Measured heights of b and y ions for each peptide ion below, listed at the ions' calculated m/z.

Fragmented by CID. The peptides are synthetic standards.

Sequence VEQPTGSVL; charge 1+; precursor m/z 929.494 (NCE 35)
357.177	2	b3
454.230	2	b4
555.277	10	b5
573.324	71	y6
612.299	5	b6
699.331	22	b7
701.383	30	y7
798.399	100	b8

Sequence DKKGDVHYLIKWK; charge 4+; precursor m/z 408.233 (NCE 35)
147.113	2	y1
244.129	2	b2
272.640	5	b5++
287.689	2	y4++
315.159	5	b8+++
329.864	8	y7+++
333.192	11	y2
344.231	4	y5++
352.854	5	b9+++
362.887	100	y8+++
372.224	2	b3
390.704	21	b7++
401.229	2	y9+++
420.236	2	y10+++
425.763	13	y6++
429.246	6	b4
461.287	7	y3
462.935	14	y11+++
472.235	31	b8++
494.292	13	y7++
495.273	8	b12+++
505.633	4	y12+++
528.777	11	b9++
543.827	3	y8++
544.273	22	b5
574.371	14	y4
585.319	4	b10++
629.851	5	y10++
649.367	1	b11++
687.455	3	y5
693.898	2	y11++
850.519	1	y6

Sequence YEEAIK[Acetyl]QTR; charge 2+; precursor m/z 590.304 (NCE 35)
175.119	3	y1
276.167	17	y2
293.113	48	b2
344.211	3	y5++
404.225	46	y3
422.156	21	b3
444.251	10	y7++
493.193	31	b4
508.772	2	y8++
574.331	100	y4
606.277	24	b5
687.415	44	y5
758.452	49	y6
776.383	25	b6
887.495	85	y7
904.441	14	b7
1005.489	11	b8
1016.537	3	y8

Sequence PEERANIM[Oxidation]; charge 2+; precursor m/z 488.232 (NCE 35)
166.053	52	y1
227.103	19	b2
279.137	29	y2
349.167	15	b6++
356.145	11	b3
393.180	6	y3
405.709	37	b7++
439.705	10	y7++
464.217	7	y4
512.246	8	b4
583.283	10	b5
620.318	15	y5
697.326	39	b6
749.361	59	y6
810.410	100	b7
878.404	16	y7

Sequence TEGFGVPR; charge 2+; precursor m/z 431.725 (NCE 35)
175.119	19	y1
214.634	2	y4++
231.098	49	b2
272.172	28	y2
288.119	14	b3
316.679	3	y6++
371.240	8	y3
381.201	3	y7++
428.262	5	y4
492.209	3	b5
575.330	10	y5
591.277	9	b6
632.352	100	y6
688.330	4	b7

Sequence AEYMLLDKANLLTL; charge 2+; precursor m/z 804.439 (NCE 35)
233.150	5	y2
346.234	10	y3
364.150	3	b3
459.318	3	y4
495.191	4	b4
573.361	3	y5
575.284	6	b10++
608.275	12	b5
622.868	3	y11++
631.826	58	b11++
644.398	4	y6
688.368	60	b12++
704.399	2	y12++
721.359	29	b6
738.892	100	b13++
768.921	6	y13++
772.493	7	y7
836.386	8	b7
887.520	14	y8
964.481	7	b8
1000.604	12	y9
1035.518	10	b9
1113.688	4	y10
1149.561	16	b10
1244.728	2	y11
1262.645	45	b11
1375.729	38	b12

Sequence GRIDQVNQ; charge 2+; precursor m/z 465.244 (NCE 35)
147.076	16	y1
214.130	5	b2
261.119	53	y2
327.214	3	b3
335.188	5	b6++
360.188	15	y3
392.209	16	b7++
436.733	2	y7++
442.241	16	b4
488.246	5	y4
570.299	22	b5
603.273	2	y5
669.368	100	b6
716.357	5	y6
783.411	58	b7

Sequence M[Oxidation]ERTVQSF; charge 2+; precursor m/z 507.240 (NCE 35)
166.086	16	y1
253.118	58	y2
277.085	2	b2
317.155	1	b5++
369.201	1	y6++
381.177	39	y3
424.700	82	b7++
433.186	6	b3
480.245	7	y4
534.234	5	b4
581.293	2	y5
633.302	48	b5
737.394	4	y6
761.361	100	b6
848.393	19	b7
866.437	1	y7

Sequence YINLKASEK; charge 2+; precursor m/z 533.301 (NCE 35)
276.155	9	y2
277.155	29	b2
363.187	9	y3
395.227	26	y7++
434.225	20	y4
451.769	3	y8++
460.248	1	b8++
504.282	9	b4
632.377	10	b5
703.414	8	b6
789.446	100	y7
790.446	32	b7
902.531	2	y8
919.488	8	b8

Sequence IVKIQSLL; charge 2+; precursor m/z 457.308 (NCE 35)
132.102	4	y1
213.160	29	b2
245.186	6	y2
332.218	10	y3
335.218	2	b6++
341.255	4	b3
391.760	49	b7++
400.766	11	y7++
573.361	10	y5
582.397	26	b5
669.429	11	b6
701.456	100	y6
782.513	42	b7
800.524	6	y7

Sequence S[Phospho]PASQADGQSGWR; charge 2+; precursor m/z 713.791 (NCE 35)
265.058	6	b2
336.096	16	b3
361.198	8	y2
403.183	1	y7++
418.220	22	y3
423.128	9	b4
438.702	3	y8++
502.731	5	y9++
505.252	36	y4
546.247	39	y10++
551.186	7	b5
581.765	26	y11++
622.223	11	b6
630.292	11	y12++
633.310	8	y5
690.332	51	y6
737.250	15	b7
805.359	48	y7
876.396	57	y8
922.330	7	b9
1004.454	34	y9
1009.362	2	b10
1066.384	1	b11
1091.486	100	y10
1162.524	2	y11
1252.463	5	b12

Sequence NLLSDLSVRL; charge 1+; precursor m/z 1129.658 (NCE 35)
341.218	3	b3
387.271	2	y3
428.250	2	b4
474.303	27	y4
543.277	4	b5
587.388	100	y5
656.361	5	b6
702.414	2	y6
743.393	2	b7
789.446	4	y7
842.462	3	b8
902.531	5	y8
998.563	56	b9
1015.615	7	y9

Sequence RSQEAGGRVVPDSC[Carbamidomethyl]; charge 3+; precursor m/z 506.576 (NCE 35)
179.048	1	y1
266.081	1	y2
471.249	2	b9++
478.160	16	y4
520.783	100	b10++
626.823	5	b12++
670.339	14	b13++

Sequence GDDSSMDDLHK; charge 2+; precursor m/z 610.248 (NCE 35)
173.056	2	b2
284.172	16	y2
288.083	12	b3
375.115	15	b4
379.679	2	y6++
397.256	21	y3
423.195	11	y7++
462.147	18	b5
466.711	66	y8++
512.283	41	y4
524.224	100	y9++
537.196	7	b10++
581.738	16	y10++
593.187	37	b6
627.310	64	y5
708.214	15	b7
758.350	69	y6
823.241	16	b8
845.382	99	y7
932.414	44	y8
936.325	11	b9
1047.441	22	y9
1073.384	48	b10